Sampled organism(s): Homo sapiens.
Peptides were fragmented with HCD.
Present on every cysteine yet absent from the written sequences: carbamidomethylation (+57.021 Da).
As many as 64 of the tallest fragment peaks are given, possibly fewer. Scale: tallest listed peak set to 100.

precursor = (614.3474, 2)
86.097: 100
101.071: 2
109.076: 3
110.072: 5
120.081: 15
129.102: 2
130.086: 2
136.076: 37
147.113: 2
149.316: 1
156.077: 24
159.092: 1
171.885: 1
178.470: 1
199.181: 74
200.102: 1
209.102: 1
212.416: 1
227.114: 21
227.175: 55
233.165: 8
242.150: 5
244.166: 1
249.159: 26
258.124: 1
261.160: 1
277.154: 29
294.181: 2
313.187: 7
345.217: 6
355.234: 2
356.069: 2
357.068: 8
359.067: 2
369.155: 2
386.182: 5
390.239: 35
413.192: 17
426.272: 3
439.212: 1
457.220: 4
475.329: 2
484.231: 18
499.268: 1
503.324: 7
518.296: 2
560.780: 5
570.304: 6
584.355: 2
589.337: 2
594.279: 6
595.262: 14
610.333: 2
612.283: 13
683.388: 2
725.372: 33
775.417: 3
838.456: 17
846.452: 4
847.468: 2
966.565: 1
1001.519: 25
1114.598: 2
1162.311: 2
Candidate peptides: {"ILYLIQAWAH": 0.99}
Elemental formula: C61H90N14O13 | Precursor mass error: -0.8 ppm | Intensity explained: 85% | Bonds covered: 9 of 9 | Protein match: Hepatocyte growth factor-regulated tyrosine kinase substrate (HGS, O14964) | Protein positions: 108-117 | Taxon: Homo sapiens | Measured neutral mass: 1226.680 Da
Peaks accounted for: y1 = 156.077; y2 = 227.114; y3 = 413.192; y4 = 484.231; y5 = 612.283; y6 = 725.372; y7 = 838.456; y8 = 1001.519; y9 = 1114.598; b2 = 227.175; b3 = 390.239; b4 = 503.324; y2-18 = 209.102; y5-17 = 595.262; a2 = 199.181; a4 = 475.329; internal QA = 200.102; internal IQ = 242.150; internal LY-28 = 249.159; internal AW = 258.124; internal LY = 277.154; internal IQA = 313.187; internal LIQ = 355.234; internal QAW = 386.182; internal LIQA = 426.272; internal QAWA = 457.220; internal IQAW = 499.268; internal YLIQ = 518.296; imm(L/I) = 86.097; imm(Q) = 101.071; imm(H) = 110.072; imm(Y) = 136.076; imm(W) = 159.092